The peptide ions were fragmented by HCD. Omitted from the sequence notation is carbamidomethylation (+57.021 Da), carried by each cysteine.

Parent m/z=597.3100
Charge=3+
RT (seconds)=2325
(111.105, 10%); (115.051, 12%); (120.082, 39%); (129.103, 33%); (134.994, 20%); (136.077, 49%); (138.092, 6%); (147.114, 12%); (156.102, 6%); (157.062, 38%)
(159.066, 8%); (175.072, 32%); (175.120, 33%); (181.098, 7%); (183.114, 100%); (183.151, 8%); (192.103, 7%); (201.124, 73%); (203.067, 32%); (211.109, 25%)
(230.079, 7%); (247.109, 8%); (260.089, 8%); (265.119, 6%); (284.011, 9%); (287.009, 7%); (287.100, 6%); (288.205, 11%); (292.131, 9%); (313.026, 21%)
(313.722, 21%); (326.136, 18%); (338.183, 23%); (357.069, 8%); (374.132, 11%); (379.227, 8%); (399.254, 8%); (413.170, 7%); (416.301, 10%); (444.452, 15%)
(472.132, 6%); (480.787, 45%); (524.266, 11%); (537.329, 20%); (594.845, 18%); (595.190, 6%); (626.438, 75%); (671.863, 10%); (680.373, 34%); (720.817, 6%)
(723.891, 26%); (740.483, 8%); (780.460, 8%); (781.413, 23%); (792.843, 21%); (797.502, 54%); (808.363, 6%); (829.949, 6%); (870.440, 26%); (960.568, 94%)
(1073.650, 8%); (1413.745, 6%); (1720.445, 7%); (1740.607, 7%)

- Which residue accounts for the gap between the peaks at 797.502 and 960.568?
  The match is tyrosine (Y): gap 163.066, residue mass 163.063.

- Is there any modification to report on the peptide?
  No modification to report.

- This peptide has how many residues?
  Peptide length = 16 residues.

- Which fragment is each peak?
  imm. Y at 136.077; internal-DS-CO at 175.072; a(2) at 201.124; internal-DS at 203.067; b(2)-H2O at 211.109; internal-ND at 230.079; internal-DSG at 260.089; internal-GND at 287.100; y(2) at 288.205; y(5)++ at 313.722; b(3)-H2O at 326.136; internal-DSGN at 374.132; y(7)++ at 399.254; b(4)-H2O at 413.170; y(3) at 416.301; y(8)++ at 480.787; y(9)++ at 537.329; y(10)++ at 594.845; y(5) at 626.438; y(12)-NH3++ at 671.863; y(12)++ at 680.373; y(13)++ at 723.891; y(6) at 740.483; y(14)++ at 781.413; y(7) at 797.502; y(8) at 960.568; y(9) at 1073.650

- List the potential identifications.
  1) EVDSGNDIYGNPIKRI 99%

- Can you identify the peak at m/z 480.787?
  m/z 480.787 is due to y(8)++, that is, the last 8 residues (YGNPIKRI), charge 2+.

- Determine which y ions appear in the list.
  y2, y3, y5, y6, y7, y8, y9, y10, y12, y13 and y14.

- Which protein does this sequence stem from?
  Metalloproteinase inhibitor 2 (TIMP2, P16035), residues 54 to 69.